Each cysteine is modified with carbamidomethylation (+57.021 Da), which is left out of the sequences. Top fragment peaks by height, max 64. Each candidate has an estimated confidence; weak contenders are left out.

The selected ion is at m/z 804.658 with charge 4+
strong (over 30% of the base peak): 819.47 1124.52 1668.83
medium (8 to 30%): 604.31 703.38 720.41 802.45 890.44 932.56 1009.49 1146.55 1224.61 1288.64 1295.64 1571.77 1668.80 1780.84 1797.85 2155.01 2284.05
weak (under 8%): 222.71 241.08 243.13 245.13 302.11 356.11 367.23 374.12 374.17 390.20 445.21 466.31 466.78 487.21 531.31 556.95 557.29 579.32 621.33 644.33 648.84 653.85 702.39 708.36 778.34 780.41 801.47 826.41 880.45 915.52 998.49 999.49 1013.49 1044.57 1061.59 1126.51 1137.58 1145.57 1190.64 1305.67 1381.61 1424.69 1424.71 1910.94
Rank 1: QLLHEVVIEEDLEPFEASKETAEEFKR
How sure: 99%
Chemical formula: C143H223N35O49
Monoisotopic mass: 3214.6034 Da
Bond coverage: 19 of 26
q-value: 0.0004
Neutral mass: 3214.603 Da
Order not shown by the fragments: Q1-E5, E24-R27
Annotated peaks:
579.32: y4
708.36: y5
390.20: y6++
880.45: y7
1009.49: y8
1137.58: y9
1224.61: y10
1295.64: y11
1424.71: y12
1571.77: y13
1668.83: y14
556.95: y14+++
1797.85: y15
1910.94: y16
1013.49: y17++
2155.01: y18
2284.05: y19
621.33: b5
720.41: b6
819.47: b7
932.56: b8
466.78: b8++
1061.59: b9
531.31: b9++
1190.64: b10
1305.67: b11
826.41: y14-NH3++
1780.84: y15-NH3
890.44: y15-H2O++
604.31: b5-NH3
702.39: b6-H2O
703.38: b6-NH3
801.47: b7-H2O
802.45: b7-NH3
915.52: b8-NH3
1044.57: b9-NH3
1288.64: b11-NH3
644.33: b11-H2O++
243.13: int IE
245.13: int PF
356.11: int EED-H2O
374.12: int EED
374.17: int EPF
445.21: int PFEA
487.21: int IEED

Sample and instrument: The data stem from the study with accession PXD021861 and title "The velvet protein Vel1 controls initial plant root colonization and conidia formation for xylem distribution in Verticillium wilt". Derived from Verticillium dahliae JR2. Sample details: strain: JR2; material: mycelium; medium: potato dextrose medium; time: 72 h growth; extract: GFP-Trap affinity pull-down. Proteolysis was carried out with trypsin. The measurements were made on Q Exactive HF. Fragments with a clear isotope pattern were recalculated as singly charged ions.